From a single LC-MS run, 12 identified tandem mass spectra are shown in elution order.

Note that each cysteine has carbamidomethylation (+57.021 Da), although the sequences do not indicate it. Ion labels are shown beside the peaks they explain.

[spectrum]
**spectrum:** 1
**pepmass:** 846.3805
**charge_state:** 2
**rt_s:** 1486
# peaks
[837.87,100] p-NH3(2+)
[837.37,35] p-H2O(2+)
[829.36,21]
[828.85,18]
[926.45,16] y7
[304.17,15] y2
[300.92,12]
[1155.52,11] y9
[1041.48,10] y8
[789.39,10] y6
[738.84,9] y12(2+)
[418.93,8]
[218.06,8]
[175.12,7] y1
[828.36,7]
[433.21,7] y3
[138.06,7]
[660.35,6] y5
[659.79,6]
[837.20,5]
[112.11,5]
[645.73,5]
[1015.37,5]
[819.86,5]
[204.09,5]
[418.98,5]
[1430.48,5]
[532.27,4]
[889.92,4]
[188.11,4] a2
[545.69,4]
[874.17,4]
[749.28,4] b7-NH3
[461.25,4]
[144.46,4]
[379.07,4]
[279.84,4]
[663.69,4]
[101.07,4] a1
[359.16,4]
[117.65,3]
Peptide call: QSGTYNDHEQVEER
How sure: 99%
Modified residues: none
Intensity explained: 58%
Protein match: Large ribosomal subunit assembly factor BipA (typA, A0A1D2L7H3)
Position in protein: 30-43
Protein's organism: Brochothrix thermosphacta

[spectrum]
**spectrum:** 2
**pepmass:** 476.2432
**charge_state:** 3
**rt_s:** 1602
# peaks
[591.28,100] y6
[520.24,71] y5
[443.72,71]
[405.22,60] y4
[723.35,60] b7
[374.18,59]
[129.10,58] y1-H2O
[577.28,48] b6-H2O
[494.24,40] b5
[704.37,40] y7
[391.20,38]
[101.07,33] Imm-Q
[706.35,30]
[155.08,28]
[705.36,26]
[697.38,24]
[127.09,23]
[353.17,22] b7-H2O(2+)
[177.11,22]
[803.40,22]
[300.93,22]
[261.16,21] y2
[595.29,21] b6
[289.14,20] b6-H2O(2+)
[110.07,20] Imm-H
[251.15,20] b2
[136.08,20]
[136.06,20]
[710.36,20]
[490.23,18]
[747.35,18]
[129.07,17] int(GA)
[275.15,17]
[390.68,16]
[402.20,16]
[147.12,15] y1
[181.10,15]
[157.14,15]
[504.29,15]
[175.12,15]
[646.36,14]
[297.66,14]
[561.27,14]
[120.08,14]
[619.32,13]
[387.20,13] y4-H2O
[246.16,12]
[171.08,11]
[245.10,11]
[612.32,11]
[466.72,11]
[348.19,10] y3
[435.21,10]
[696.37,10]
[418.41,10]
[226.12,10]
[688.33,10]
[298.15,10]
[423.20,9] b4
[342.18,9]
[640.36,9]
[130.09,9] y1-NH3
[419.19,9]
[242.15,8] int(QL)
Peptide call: LHDGATQLADGSNK
How sure: 99%
Modified residues: none
Intensity explained: 48%

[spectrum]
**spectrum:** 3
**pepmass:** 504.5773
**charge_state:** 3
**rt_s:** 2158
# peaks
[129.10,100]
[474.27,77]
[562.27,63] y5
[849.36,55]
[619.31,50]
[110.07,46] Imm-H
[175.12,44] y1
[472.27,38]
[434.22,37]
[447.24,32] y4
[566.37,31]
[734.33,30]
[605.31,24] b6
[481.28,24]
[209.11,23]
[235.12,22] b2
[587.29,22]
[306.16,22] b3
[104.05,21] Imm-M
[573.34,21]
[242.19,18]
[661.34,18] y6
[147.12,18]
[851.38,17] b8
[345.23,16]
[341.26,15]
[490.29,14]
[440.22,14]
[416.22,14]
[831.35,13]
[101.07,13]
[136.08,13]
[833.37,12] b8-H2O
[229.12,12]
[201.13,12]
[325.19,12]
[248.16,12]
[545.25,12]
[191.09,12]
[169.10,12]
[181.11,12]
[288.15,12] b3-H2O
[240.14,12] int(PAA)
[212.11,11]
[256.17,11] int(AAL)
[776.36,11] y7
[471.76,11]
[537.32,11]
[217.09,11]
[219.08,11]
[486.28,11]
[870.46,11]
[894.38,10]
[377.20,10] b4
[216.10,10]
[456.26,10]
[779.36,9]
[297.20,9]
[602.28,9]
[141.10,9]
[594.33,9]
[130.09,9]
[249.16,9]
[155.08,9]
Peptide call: HPAALDMDVDNTGR
How sure: 99%
Modified residues: none
Intensity explained: 29%
Protein match: Formate--tetrahydrofolate ligase (fhs, A0A2X0RNJ5)
Position in protein: 540-553
Protein's organism: Brochothrix thermosphacta

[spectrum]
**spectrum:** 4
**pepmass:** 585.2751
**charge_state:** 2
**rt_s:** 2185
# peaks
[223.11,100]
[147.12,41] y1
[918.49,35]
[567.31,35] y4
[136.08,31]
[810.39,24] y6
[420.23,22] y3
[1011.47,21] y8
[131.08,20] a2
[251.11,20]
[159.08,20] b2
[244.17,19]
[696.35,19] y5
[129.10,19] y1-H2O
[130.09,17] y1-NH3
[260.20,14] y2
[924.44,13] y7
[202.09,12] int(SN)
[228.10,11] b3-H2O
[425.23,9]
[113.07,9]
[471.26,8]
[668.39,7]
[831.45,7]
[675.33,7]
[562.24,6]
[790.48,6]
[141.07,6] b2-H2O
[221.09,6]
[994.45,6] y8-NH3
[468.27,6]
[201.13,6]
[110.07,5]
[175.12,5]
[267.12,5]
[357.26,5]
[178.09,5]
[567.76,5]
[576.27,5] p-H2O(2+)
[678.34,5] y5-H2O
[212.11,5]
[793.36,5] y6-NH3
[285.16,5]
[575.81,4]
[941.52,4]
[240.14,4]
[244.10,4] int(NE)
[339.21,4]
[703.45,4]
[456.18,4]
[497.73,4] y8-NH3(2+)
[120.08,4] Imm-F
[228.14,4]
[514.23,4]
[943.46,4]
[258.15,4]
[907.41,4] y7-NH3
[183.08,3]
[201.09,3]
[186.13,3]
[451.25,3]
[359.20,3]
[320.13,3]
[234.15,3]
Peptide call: GTSNNEFCIK
How sure: 99%
Modified residues: only the fixed ones
Intensity explained: 46%
Protein match: Protein DltD (dltD, A0A291KH91)
Position in protein: 258-267
Protein's organism: Brochothrix thermosphacta

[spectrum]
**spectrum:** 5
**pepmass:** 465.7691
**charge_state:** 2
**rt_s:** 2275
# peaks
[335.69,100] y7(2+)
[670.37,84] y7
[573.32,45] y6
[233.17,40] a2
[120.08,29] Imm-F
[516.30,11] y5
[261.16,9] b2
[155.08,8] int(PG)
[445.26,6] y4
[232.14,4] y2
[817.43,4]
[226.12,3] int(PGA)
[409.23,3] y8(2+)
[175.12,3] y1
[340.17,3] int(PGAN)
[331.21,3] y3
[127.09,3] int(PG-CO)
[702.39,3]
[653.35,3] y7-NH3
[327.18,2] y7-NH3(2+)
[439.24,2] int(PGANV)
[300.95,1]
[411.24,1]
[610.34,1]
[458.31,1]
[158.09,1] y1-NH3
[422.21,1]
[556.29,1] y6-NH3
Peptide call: IFPGANVGR
How sure: 99%
Modified residues: none
Intensity explained: 97%
Protein match: Large ribosomal subunit protein bL27 (rpmA, A0A1D2LZK1)
Position in protein: 54-62
Protein's organism: Brochothrix thermosphacta

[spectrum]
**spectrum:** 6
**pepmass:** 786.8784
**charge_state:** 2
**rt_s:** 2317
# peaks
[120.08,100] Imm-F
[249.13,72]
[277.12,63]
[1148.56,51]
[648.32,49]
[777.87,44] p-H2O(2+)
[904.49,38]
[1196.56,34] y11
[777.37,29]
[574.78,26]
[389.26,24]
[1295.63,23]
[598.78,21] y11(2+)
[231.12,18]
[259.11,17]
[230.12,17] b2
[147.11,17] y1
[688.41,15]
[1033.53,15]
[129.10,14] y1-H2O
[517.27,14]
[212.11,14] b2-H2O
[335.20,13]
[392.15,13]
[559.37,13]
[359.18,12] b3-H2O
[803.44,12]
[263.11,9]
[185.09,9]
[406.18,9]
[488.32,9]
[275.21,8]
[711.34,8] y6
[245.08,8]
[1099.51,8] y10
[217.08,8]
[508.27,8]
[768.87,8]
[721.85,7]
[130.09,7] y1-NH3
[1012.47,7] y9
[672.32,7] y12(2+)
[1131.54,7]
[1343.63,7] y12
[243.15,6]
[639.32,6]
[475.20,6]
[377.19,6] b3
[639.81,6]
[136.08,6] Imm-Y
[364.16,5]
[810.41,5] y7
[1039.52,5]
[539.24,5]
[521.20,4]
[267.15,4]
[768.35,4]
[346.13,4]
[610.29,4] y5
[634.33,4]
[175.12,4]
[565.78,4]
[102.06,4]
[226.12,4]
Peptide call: QTFPSSDVTADNYK
How sure: 90%
Modified residues: none
Intensity explained: 33%

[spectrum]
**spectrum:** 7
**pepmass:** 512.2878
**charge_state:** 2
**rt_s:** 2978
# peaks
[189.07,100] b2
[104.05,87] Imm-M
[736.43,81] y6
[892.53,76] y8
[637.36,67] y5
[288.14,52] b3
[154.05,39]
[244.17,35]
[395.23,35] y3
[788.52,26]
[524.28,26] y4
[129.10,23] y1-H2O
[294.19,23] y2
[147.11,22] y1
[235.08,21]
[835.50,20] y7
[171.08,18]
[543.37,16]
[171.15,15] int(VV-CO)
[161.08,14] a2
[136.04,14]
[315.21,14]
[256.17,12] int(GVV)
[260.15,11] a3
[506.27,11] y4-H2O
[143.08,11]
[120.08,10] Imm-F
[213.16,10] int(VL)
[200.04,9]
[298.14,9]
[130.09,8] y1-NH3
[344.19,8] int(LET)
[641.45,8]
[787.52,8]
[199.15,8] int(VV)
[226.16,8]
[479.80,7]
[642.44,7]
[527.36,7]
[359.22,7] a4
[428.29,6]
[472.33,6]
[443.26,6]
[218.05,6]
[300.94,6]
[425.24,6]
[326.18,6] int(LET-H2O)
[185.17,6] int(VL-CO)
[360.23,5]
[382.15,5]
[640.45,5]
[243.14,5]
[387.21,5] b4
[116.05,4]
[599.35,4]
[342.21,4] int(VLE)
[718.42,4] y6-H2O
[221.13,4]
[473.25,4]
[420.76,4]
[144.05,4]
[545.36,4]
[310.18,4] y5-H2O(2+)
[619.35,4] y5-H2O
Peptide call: MGVVLETFK
How sure: 99%
Modified residues: none
Intensity explained: 69%
Protein match: ASCH domain-containing protein (BTBSAS_40109, A0A1D2KMH0)
Position in protein: 138-146
Protein's organism: Brochothrix thermosphacta
Probably co-isolated: SM[+15.9949]FLVLAPK (2+, m/z 511.30): b2 235.08 | y2 244.17 | y3 315.21 | b3 382.15 | y4 428.29 | y5 527.36 | y6 640.45 | y7 787.52

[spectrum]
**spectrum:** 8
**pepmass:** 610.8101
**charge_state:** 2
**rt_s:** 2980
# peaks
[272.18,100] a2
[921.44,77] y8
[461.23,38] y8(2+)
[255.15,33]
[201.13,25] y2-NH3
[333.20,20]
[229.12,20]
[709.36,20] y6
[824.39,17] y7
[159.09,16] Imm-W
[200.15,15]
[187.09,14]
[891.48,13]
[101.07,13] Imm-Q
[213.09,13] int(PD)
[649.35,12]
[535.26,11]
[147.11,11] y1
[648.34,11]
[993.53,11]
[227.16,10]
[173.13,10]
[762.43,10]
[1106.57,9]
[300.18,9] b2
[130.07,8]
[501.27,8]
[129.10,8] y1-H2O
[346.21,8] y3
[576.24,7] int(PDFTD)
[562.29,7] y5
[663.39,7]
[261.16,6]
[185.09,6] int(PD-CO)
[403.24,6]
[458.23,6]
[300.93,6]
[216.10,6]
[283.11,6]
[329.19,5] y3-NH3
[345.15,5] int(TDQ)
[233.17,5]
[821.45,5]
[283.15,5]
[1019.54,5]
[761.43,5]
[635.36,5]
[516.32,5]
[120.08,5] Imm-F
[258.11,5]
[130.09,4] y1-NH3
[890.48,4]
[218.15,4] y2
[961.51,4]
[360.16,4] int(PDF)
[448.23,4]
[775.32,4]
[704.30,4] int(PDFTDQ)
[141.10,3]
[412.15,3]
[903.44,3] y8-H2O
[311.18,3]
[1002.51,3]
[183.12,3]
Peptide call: WIPDFTDQAK
How sure: 99%
Modified residues: none
Intensity explained: 55%
Protein match: L-lactate dehydrogenase (ldhL, A0A2X0QLU9)
Position in protein: 199-208
Protein's organism: Brochothrix thermosphacta
Probably co-isolated: LSQEILSDWK (2+, m/z 609.83): y2 333.20 | y3 448.23 | b4 458.23 | y4 535.26 | y5 648.34 | y6 761.43 | y7 890.48

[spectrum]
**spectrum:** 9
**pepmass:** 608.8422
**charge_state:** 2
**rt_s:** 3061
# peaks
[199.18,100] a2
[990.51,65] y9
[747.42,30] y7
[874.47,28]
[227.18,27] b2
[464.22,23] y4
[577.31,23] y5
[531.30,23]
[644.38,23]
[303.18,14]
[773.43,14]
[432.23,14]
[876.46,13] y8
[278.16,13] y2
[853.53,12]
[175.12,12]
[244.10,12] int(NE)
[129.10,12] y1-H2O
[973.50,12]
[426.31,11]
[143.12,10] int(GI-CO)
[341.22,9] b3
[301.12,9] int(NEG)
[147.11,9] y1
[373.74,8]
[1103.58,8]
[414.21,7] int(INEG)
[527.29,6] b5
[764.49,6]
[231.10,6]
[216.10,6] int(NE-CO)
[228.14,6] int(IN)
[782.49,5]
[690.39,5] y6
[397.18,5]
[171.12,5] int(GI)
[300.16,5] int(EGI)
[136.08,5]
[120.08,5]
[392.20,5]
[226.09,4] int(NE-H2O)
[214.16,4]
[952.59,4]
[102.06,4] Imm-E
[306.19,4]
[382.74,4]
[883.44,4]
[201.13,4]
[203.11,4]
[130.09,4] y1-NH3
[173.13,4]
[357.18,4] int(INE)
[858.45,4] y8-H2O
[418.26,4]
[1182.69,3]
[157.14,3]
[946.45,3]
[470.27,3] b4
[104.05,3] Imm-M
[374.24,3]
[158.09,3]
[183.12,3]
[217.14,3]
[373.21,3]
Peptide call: LINEGILGEMK
How sure: 99%
Modified residues: none
Intensity explained: 60%
Probably co-isolated: KLLAPGTTAVTELVEQR (3+, m/z 609.36): y1 175.12 | y2 303.18 | b4 426.31 | y3 432.23 | y4 531.30 | y5 644.38 | y6 773.43 | b8 782.49 | b9 853.53 | y7 874.47 | b10 952.59 | b12 1182.69

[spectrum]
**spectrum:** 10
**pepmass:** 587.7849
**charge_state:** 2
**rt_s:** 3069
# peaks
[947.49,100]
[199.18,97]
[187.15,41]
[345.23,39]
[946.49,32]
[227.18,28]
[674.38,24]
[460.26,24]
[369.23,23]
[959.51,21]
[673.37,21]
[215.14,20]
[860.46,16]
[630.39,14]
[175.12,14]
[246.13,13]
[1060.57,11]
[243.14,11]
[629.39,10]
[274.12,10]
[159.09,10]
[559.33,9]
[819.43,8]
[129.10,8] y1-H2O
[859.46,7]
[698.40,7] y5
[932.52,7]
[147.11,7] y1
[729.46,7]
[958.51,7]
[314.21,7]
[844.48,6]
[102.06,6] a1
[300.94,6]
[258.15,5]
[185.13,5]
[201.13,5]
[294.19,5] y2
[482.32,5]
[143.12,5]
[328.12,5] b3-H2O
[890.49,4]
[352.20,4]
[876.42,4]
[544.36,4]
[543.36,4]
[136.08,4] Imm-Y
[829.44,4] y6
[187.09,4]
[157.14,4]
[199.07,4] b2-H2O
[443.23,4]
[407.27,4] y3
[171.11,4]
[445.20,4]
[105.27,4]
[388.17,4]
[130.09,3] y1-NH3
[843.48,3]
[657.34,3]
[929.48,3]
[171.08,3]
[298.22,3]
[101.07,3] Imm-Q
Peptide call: ESEMYQLFK
How sure: 90%
Modified residues: none
Intensity explained: 8%
Protein match: Beta-glucoside operon antiterminator (BTBSAS_170015, A0A1D2KEJ8)
Position in protein: 222-230
Protein's organism: Brochothrix thermosphacta
Probably co-isolated: TLDDVFIPPR (2+, m/z 586.83): y1 175.12 | b2 215.14 | y3 369.23 | b4 445.20 | y4 482.32 | y5 629.39 | y7 843.48

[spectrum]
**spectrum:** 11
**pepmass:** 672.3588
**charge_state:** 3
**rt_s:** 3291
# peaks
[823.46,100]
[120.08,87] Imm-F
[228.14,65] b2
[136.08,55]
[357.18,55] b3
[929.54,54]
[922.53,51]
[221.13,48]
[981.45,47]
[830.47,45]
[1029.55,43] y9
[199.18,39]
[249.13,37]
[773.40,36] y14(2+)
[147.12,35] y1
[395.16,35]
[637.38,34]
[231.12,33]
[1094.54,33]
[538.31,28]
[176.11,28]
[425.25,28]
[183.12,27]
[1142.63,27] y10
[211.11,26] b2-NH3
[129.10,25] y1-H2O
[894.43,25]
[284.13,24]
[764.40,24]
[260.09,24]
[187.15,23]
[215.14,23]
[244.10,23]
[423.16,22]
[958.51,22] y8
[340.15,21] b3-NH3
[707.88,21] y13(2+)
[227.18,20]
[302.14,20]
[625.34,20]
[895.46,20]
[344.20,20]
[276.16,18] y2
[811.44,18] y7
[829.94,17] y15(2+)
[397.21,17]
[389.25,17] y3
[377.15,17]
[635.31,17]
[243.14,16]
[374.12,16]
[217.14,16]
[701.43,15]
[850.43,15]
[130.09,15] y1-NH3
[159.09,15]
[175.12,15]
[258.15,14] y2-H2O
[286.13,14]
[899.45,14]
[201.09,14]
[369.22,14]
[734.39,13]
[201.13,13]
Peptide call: LNELMNSAIAFHDAVIEK
How sure: 99%
Modified residues: none
Intensity explained: 31%
Protein match: Mini-ribonuclease 3 (mrnC, A0A1D2JV83)
Position in protein: 115-132
Protein's organism: Brochothrix thermosphacta
Probably co-isolated: SDGYVWVSYIR (2+, m/z 672.84): y1 175.12 | b3 260.09 | b4 423.16 | y4 538.31 | y5 637.38 | y6 823.46 | y7 922.53

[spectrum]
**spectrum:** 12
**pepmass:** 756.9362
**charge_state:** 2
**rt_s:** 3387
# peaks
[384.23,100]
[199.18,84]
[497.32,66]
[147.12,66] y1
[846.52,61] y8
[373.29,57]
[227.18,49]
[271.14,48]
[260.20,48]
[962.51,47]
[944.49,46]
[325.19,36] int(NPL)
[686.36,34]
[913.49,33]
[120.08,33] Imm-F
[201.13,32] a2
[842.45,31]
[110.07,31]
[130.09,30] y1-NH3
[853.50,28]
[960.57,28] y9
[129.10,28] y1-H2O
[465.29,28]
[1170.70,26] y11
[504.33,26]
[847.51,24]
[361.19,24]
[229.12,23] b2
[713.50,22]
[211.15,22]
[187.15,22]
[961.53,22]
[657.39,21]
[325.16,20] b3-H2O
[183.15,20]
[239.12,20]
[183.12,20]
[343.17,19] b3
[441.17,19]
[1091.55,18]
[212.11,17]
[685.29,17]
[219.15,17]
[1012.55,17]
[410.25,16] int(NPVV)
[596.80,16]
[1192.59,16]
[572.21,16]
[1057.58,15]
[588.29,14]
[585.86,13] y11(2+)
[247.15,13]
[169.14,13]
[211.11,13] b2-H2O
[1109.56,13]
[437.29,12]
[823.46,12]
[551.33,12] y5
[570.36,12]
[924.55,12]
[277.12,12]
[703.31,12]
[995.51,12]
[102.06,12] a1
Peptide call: EVNPLNPVVFTVGK
How sure: 90%
Modified residues: none
Intensity explained: 27%
Probably co-isolated: ILFEVAGVPEDVAR (2+, m/z 757.92): b2 227.18 | y6 686.36 | y8 842.45 | y9 913.49 | y10 1012.55

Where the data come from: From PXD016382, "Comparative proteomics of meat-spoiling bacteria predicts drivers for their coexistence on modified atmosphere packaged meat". Recorded for this sample: material: bacterial cells; medium: meat simulation medium; time: exponential growth phase. Peptides were generated by digestion with trypsin. Run on Q Exactive HF-X, fragmented with HCD.